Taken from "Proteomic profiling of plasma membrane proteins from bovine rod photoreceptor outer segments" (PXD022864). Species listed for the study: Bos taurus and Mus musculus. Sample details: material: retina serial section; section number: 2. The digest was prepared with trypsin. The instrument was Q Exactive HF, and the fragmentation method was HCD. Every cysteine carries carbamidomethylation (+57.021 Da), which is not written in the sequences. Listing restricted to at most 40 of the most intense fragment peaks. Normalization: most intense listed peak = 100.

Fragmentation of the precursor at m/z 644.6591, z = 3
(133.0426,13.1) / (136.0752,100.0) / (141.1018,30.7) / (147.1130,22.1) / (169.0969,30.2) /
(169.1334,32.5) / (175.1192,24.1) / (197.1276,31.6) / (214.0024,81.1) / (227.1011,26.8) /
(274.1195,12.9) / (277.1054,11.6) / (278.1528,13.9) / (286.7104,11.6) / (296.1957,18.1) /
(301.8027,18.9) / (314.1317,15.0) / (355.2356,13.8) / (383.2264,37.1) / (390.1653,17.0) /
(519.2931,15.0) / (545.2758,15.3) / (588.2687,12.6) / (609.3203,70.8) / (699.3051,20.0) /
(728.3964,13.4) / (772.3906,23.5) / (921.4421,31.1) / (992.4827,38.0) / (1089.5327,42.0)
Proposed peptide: PVVSPEYAPAECLQLMK 99%
Mods: only the fixed ones; Formula: C86H138N20O26S2; Matched intensity: 78%; Backbone bonds with an ion: 11 of 16; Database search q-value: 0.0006; Protein's organism: Mus musculus; Stretches of unproven order: P1-V2, P5-E6, E11-L13, Q14-L15
Peak labels: C(cam) immonium at 133.0426, Y immonium at 136.0752, int(AP-CO) at 141.1018, y1 at 147.1130, int(AP) at 169.0969, a2 at 169.1334, b2 at 197.1276, int(PE) at 227.1011, int(CL) at 274.1195, y2 at 278.1528, b3 at 296.1957, int(SPE) at 314.1317, b4 at 383.2264, int(PEY) at 390.1653, y4 at 519.2931, y9++ at 545.2758, b6 at 609.3203, int(PAECLQ) at 699.3051, b7 at 772.3906, y7 at 921.4421, y8 at 992.4827, y9 at 1089.5327